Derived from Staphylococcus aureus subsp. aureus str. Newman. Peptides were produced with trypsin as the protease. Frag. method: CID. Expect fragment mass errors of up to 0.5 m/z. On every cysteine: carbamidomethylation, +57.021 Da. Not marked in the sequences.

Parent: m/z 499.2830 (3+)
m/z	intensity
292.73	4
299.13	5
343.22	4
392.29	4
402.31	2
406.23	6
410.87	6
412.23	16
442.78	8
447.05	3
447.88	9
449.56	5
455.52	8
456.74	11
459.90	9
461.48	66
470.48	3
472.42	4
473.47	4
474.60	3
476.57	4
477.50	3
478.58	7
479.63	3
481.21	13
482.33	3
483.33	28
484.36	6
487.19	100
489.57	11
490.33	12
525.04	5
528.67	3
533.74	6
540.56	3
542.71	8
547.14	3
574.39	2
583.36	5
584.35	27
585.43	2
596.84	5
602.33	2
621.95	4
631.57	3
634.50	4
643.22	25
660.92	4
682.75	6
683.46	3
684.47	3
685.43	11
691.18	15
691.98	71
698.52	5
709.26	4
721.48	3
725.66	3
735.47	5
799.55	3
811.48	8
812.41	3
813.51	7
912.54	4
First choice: GIDIGQTLIGMHIK
Estimated probability: 90%
Modified residues: none; Matched intensity: 12%; Backbone bonds with an ion: 4 of 13; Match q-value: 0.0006; Protein: UPF0340 protein NWMN_2018 (NWMN_2018, A6QIV8); Location: 125-138; Species: Staphylococcus aureus
Peak assignments:
y12(3+): 442.78
y8(2+) or b9(2+): 456.74
b6: 584.35
b7: 685.43
y6: 698.52
y7: 811.48
y7 isotope: 812.41
y8: 912.54